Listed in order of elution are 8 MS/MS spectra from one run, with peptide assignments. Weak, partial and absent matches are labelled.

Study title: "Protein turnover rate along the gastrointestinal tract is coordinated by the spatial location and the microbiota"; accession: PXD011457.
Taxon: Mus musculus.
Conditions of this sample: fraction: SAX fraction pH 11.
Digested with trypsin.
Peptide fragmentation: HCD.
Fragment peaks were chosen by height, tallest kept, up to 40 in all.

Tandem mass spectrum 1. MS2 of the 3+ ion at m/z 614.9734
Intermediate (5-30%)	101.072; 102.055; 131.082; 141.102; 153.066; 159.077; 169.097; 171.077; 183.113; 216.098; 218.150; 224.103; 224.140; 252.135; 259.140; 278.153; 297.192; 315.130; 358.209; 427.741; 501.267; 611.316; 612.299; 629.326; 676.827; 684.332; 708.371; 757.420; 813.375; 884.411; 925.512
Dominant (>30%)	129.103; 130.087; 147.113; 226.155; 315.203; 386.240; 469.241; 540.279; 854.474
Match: [+57.0215]-ASMVQSQEAPKQDAPAK
Confidence: 0.55
Other candidates: ASMVQSQE[+57.0215]APKQDAPAK - 0.05; other - 0.40
The fragments leave the site open.
Annotation for the first candidate:
147.113  y1
218.150  y2
315.203  y3
386.240  y4
501.267  y5
629.326  y6
757.420  y7
854.474  y8
427.741  y8(2+)
925.512  y9
216.098  b2
129.103  y1-18
130.087  y1-17
297.192  y3-18
611.316  y6-18
612.299  y6-17
101.072  a1
141.102  int AP-28
169.097  int AP
226.155  int PK
315.130  int QDA
469.241  int PKQD
540.279  int PKQDA
102.055  E immonium

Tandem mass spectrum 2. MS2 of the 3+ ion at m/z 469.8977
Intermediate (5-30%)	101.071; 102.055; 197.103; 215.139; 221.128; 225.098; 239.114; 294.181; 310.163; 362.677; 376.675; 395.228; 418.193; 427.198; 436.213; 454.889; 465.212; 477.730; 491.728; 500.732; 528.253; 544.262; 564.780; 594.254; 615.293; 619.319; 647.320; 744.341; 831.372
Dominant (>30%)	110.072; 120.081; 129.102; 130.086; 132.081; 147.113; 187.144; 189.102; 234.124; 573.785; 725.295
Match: [+57.0215]-GFGRGGAESHTFK
Confidence: 0.85
Other candidates: other - 0.15
Molecular formula: C61H90N20O19
Theoretical neutral mass: 1406.6691 Da
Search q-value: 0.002
Annotation:
147.113  y1
294.181  y2
395.228  y3
619.319  y5
310.163  y5(2+)
573.785  y11(2+)
647.320  y12(2+)
129.102  y1-18
130.086  y1-17
564.780  y11-18(2+)
234.124  a2
197.103  int SH-28
225.098  int SH
239.114  int HT
102.055  E immonium
110.072  H immonium
120.081  F immonium

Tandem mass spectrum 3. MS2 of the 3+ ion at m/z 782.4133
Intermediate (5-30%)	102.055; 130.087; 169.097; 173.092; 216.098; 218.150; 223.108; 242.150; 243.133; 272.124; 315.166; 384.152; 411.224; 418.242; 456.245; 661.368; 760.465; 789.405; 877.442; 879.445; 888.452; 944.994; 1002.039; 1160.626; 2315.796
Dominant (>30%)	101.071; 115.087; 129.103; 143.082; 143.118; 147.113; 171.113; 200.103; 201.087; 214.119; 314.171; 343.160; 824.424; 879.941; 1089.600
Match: AAAELLQSQGSQAGGSQTLKRDK with an M+1 precursor
Confidence: 0.99
Molecular formula: C96H166N32O36
Theoretical neutral mass: 2343.2142 Da
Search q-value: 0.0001
Annotation:
147.113  y1
418.242  y3
760.465  y6
1089.600  y10
1160.626  y11
824.424  y16(2+)
888.452  y17(2+)
944.994  y18(2+)
143.082  b2
214.119  b3
343.160  b4
456.245  b5
129.103  y1-18
130.087  y1-17
879.445  y17-18(2+)
879.941  y17-17(2+)
115.087  a2
315.166  a4
173.092  int AE-28
200.103  int QA
201.087  int AE
216.098  int QS
242.150  int LQ
243.133  int EL
272.124  int AAE
314.171  int AEL
101.071  Q immonium
102.055  E immonium

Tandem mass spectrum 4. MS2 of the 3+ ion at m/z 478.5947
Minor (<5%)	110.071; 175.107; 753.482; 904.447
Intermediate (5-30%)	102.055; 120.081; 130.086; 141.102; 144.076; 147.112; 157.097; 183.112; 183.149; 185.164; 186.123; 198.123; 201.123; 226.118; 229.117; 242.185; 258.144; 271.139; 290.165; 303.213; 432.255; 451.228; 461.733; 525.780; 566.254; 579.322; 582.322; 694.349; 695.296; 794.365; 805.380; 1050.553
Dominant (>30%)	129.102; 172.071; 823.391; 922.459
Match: [+57.0215]-GGVLKVEDFERK
Confidence: 0.75
Other candidates: other - 0.25
Annotation:
147.112  y1
303.213  y2
432.255  y3
579.322  y4
290.165  y4(2+)
694.349  y5
823.391  y6
922.459  y7
461.733  y7(2+)
1050.553  y8
525.780  y8(2+)
582.322  y9(2+)
172.071  b2
271.139  b3
129.102  y1-18
130.086  y1-17
805.380  y6-18
904.447  y7-18
144.076  a2
157.097  int GV
201.123  int VE-28
229.117  int VE
242.185  int LK
102.055  E immonium
120.081  F immonium

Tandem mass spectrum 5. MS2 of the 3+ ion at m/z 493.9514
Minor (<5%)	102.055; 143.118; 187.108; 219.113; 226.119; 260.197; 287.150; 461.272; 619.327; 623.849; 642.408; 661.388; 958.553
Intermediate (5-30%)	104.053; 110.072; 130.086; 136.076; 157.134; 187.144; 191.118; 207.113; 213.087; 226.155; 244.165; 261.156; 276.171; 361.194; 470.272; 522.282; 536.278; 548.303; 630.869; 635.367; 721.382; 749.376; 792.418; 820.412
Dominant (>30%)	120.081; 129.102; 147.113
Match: AFFRLPKEETLK with an M+1 precursor
Confidence: 0.99
Molecular formula: C70H111N17O18
Theoretical neutral mass: 1477.8293 Da
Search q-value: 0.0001
Annotation:
147.113  y1
260.197  y2
619.327  y5
630.869  y10(2+)
219.113  b2
522.282  b4
635.367  b5
129.102  y1-18
130.086  y1-17
191.118  a2
102.055  E immonium
120.081  F immonium

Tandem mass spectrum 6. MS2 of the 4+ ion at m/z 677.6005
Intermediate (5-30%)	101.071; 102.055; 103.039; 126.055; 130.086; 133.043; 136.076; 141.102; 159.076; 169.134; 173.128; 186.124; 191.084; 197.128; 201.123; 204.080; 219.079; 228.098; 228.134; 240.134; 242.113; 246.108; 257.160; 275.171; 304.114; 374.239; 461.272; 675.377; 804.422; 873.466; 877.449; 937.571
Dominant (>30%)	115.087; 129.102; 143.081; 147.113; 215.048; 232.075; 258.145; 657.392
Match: AC[+57.0215]TGSLNMTLQRASAAAKSEPVSVQK with an M+2 precursor
Confidence: 0.90
Molecular formula: C111H193N35O39S2
Theoretical neutral mass: 2704.3636 Da
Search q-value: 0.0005
Annotation:
147.113  y1
275.171  y2
374.239  y3
461.272  y4
657.392  y6
873.466  y8
232.075  b2
129.102  y1-18
130.086  y1-17
257.160  y2-18
258.145  y2-17
204.080  a2
228.098  int TGS-18
246.108  int TGS
101.071  Q immonium
102.055  E immonium
133.043  C(cam) immonium

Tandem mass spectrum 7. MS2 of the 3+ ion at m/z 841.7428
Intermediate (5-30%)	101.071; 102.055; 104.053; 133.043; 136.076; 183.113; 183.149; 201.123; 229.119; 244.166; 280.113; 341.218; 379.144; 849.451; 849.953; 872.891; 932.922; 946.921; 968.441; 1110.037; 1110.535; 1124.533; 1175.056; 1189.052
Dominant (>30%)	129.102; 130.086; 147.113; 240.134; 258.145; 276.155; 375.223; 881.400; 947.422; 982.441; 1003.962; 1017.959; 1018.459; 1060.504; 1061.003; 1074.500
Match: EVC[+57.0215]GAVSRRAAQMC[+57.0215]GAGMAAIVEK with an M+1 precursor
Confidence: 0.90
Molecular formula: C101H176N34O33S4
Theoretical neutral mass: 2521.2022 Da
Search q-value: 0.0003
Annotation:
147.113  y1
276.155  y2
375.223  y3
229.119  b2
881.400  b17(2+)
946.921  b18(2+)
982.441  b19(2+)
1017.959  b20(2+)
1074.500  b21(2+)
129.102  y1-18
130.086  y1-17
258.145  y2-18
872.891  b17-17(2+)
102.055  a1
201.123  a2
101.071  Q immonium
104.053  M immonium
133.043  C(cam) immonium
947.422  b18(2+) isotope
1018.459  b20(2+) isotope

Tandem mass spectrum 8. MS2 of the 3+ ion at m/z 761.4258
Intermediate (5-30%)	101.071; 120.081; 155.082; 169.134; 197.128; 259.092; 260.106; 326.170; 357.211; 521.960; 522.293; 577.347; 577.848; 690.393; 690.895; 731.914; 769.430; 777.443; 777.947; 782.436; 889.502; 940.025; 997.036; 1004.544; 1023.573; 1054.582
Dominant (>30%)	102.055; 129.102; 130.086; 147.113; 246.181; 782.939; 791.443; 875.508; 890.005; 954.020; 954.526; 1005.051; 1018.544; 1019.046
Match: RC[+57.0215]IVILREIPETTPVEEVK with an M+1 precursor
Confidence: 0.90
Molecular formula: C100H173N27O31S
Theoretical neutral mass: 2280.2512 Da
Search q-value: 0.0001
Annotation:
147.113  y1
246.181  y2
577.347  b9(2+)
690.393  b11(2+)
791.443  b13(2+)
889.502  b15(2+)
954.020  b16(2+)
1018.544  b17(2+)
129.102  y1-18
130.086  y1-17
357.211  y3-18
1023.573  b8-17
731.914  b12-18(2+)
782.436  b13-18(2+)
169.134  int PV-28
197.128  int PV
259.092  int EE
326.170  int PVE
102.055  E immonium
577.848  b9(2+) isotope
690.895  b11(2+) isotope
782.939  b13-18(2+) isotope
890.005  b15(2+) isotope
954.526  b16(2+) isotope
1019.046  b17(2+) isotope